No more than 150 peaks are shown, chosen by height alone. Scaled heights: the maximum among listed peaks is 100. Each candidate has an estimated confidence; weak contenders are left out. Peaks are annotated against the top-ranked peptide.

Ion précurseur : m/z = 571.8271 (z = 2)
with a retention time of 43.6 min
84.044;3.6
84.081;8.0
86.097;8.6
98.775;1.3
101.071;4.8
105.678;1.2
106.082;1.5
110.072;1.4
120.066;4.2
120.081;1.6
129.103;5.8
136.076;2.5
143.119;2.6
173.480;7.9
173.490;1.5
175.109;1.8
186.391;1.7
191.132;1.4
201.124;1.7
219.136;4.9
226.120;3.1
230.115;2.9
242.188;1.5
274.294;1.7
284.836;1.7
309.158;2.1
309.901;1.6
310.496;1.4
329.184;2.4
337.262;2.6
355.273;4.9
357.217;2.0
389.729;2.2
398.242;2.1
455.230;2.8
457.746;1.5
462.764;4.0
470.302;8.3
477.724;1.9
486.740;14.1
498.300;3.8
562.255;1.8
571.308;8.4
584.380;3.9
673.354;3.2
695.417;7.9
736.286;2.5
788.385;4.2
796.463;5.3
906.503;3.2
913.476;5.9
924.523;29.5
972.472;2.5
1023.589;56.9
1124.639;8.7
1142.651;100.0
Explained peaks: 120.07 y1+, 219.14 y2+, 673.35 y6+, 788.39 y7+, 242.19 b2+, 355.27 b3+, 470.30 b4+, 695.42 b6+, 796.46 b7+, 924.52 b8+, 462.76 b8++, 1023.59 b9+, 201.12 y2-H2O+, 329.18 y3-H2O+, 337.26 b3-H2O+, 389.73 b7-H2O++, 906.50 b8-H2O+, 1142.65 p+, 226.12 internal PQ, 230.12 internal QT, 455.23 internal PQTQ, 84.04 Q-NH3 immonium, 84.08 K-NH3 immonium, 86.10 L/I immonium, 101.07 Q immonium
Top candidate: KLIDPQTQVT
Certainty: confident
Chemical formula: C50H87N13O17
Monoisotopic mass: 1141.6343 Da
Error: +4.7 ppm
Explained intensity: 74%
Source protein: DCC-interacting protein 13-alpha (APPL1, Q9UKG1)
Neutral mass: 1141.640 Da

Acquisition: organism=Homo sapiens. The sample: run type: fraction series; strain: SK-N-MC expressing HLA-A*02:01; material: cells; health: Ewing sarcoma; treatment: untreated; extract: HLA class I peptides (bb7.2 immunoprecipitation); fraction: 3. No enzymatic digestion preceded the measurement of these peptides. The data come from Orbitrap Fusion.